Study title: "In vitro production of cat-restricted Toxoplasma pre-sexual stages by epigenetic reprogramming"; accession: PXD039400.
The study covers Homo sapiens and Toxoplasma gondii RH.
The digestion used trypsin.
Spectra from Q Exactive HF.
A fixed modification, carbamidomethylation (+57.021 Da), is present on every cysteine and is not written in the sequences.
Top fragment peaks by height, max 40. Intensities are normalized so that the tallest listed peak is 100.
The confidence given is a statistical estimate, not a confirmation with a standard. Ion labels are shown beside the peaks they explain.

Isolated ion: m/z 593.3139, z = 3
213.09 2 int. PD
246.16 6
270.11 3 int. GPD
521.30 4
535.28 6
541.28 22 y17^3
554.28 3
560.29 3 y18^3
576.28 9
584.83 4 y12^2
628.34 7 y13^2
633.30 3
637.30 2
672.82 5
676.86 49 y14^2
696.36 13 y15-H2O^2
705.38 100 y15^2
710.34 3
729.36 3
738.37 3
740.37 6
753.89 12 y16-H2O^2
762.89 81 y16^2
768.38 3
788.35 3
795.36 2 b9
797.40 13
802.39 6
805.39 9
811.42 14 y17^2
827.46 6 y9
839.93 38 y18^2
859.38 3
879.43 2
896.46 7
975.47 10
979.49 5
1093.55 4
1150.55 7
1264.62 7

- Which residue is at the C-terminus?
  Lysine (K).

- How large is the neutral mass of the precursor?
  With 1.00728 as the proton mass, (m/z − 1.00728) × 3 = 1776.920 Da.

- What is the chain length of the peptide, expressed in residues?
  The peptide has 19 residues.

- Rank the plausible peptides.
  VGPDGPSQGRPSPAGSALK
Probability: 99%